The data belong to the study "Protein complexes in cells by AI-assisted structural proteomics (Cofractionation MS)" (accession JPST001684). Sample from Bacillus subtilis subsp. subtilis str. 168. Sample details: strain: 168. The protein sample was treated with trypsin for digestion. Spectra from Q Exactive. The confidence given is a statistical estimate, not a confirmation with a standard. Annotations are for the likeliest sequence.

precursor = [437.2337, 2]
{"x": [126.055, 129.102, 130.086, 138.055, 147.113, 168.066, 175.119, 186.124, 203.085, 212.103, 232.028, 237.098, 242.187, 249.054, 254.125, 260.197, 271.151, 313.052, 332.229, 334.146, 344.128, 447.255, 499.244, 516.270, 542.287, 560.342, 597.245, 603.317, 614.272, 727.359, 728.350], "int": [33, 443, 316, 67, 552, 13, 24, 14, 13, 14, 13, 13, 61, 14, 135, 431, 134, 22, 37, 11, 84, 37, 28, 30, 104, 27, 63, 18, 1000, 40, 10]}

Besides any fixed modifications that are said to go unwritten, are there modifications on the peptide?
No modification to report.

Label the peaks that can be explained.
y1+ +K = 147.113; y2+ +I = 260.197; y5+ +PMD = 603.317; b2+ +NR = 271.151; b4+ +PM = 499.244; b5+ +D = 614.272; b6+ +I = 727.359; y1-H2O+ = 129.102; y1-NH3+ = 130.086; y2-H2O+ = 242.187; b2-NH3+ = 254.125; b5-NH3+ = 597.245; internal PMD = 344.128

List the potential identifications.
  NRPMDIK | 99%

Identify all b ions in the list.
b2, b4, b5 and b6.

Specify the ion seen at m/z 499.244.
The signal at m/z 499.244 is annotated b4+: the first 4 residues (NRPM), charge 1+.

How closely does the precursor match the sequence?
The error is -1.1 ppm relative to the theoretical m/z of 437.2342.

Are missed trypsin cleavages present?
None were missed.